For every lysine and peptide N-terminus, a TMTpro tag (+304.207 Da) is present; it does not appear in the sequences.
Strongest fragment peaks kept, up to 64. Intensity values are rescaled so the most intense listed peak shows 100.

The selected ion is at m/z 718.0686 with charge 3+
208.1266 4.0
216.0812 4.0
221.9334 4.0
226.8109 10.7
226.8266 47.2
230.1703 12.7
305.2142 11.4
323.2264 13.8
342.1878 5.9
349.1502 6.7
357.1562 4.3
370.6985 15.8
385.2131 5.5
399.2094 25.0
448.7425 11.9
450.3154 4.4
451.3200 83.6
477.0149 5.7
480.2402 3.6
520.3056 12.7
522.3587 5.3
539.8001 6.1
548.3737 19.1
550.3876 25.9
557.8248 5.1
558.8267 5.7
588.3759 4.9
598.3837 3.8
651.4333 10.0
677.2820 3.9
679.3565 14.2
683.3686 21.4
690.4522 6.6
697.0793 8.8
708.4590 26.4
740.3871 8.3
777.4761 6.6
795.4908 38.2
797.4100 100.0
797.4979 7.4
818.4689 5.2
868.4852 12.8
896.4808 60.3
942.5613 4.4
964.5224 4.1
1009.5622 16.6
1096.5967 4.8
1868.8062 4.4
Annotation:
  305.2142 cleaved tag
  349.1502 internal-SNF
  451.3200 y1
  520.3056 b3
  550.3876 y2
  651.4333 y3
  683.3686 b4
  690.4522 y4-H2O
  708.4590 y4
  740.3871 b5
  777.4761 y5-H2O
  795.4908 y5
  797.4100 b6
  868.4852 a7
  896.4808 b7
  942.5613 y6
  1009.5622 b8
  1096.5967 b9
Peptide candidates:
1) GSAYGGVLSNFSGTVK (high, 99%)
PTMs: only the fixed ones
Elemental formula: C84[13C]14H156N20[15N]4O29
Monoisotopic mass: 2151.1821 Da
Matched intensity: 62%
Bonds covered: 13 of 15
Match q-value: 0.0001
Precursor neutral mass: 2151.184 Da

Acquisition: Protease for the digest: trypsin. Source instrument: Orbitrap Fusion Lumos.